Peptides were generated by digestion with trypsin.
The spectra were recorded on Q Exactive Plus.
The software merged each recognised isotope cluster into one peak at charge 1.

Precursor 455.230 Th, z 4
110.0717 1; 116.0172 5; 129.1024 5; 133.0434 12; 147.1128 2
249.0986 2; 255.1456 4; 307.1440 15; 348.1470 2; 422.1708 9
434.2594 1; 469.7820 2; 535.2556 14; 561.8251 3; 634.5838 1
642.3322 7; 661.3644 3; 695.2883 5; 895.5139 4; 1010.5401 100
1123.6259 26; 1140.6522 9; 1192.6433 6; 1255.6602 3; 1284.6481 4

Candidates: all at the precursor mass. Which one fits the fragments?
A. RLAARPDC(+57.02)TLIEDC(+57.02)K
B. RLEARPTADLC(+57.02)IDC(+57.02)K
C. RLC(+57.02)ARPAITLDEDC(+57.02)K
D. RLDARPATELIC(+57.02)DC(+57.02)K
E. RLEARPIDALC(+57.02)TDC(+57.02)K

Answer: B
b and y ions matched in the spectrum: 3 for A, 10 for B, 3 for C, 7 for D and 3 for E.

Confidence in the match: 99%
Interpreted peaks:
* 147.1128 = y1
* 307.1440 = y2
* 422.1708 = y3
* 535.2556 = y4
* 695.2883 = y5
* 348.1470 = y5^2
* 895.5139 = b8
* 1010.5401 = b9
* 1123.6259 = b10
* 642.3322 = b11^2
* 129.1024 = y1-H2O
* 133.0434 = immonium C(cam)